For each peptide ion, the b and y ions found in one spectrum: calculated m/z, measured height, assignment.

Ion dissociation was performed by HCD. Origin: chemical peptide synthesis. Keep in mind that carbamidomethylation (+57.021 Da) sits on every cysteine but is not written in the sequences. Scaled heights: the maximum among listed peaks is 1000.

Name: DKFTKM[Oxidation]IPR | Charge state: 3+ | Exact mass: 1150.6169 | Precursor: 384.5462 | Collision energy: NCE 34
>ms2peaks
136.589 | 35 [y2^2+]
175.119 | 305 [y1]
193.132 | 7 [y3^2+]
244.129 | 126 [b2]
266.649 | 15 [y4^2+]
272.172 | 1000 [y2]
310.674 | 9 [b5^2+]
330.697 | 176 [y5^2+]
381.221 | 239 [y6^2+]
384.191 | 7 [b6^2+]
385.256 | 375 [y3]
391.198 | 94 [b3]
454.755 | 218 [y7^2+]
492.245 | 50 [b4]
518.802 | 18 [y8^2+]
532.291 | 245 [y4]
620.340 | 40 [b5]
660.386 | 74 [y5]
761.434 | 33 [y6]
908.502 | 6 [y7]

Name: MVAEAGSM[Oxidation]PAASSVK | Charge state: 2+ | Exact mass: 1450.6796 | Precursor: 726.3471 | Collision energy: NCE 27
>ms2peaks
147.113 | 112 [y1]
231.116 | 592 [b2]
302.153 | 432 [b3]
431.196 | 246 [b4]
491.282 | 108 [y5]
511.253 | 122 [y11^2+]
611.293 | 249 [y13^2+]
659.372 | 715 [y7]
893.440 | 197 [y9]
950.461 | 1000 [y10]
1021.498 | 712 [y11]
1150.541 | 399 [y12]
1221.578 | 545 [y13]

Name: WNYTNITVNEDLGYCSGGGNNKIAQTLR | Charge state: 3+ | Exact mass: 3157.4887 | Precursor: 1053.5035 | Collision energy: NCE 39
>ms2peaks
175.119 | 399 [y1]
288.203 | 156 [y2]
301.130 | 768 [b2]
389.251 | 317 [y3]
464.193 | 156 [b3]
517.309 | 280 [y4]
565.241 | 43 [b4]
588.346 | 1000 [y5]
614.841 | 53 [y12^2+]
658.357 | 75 [y13^2+]
701.430 | 474 [y6]
738.373 | 96 [y14^2+]
792.367 | 46 [b6]
829.525 | 172 [y7]
848.415 | 96 [y16^2+]
904.957 | 58 [y17^2+]
943.568 | 183 [y8]
962.471 | 44 [y18^2+]
1057.611 | 100 [y9]
1084.013 | 46 [y20^2+]
1114.633 | 144 [y10]
1171.654 | 166 [y11]
1228.676 | 355 [y12]
1315.708 | 467 [y13]
1475.738 | 436 [y14]
1638.802 | 103 [y15]
1695.823 | 269 [y16]
1808.907 | 73 [y17]
1923.934 | 46 [y18]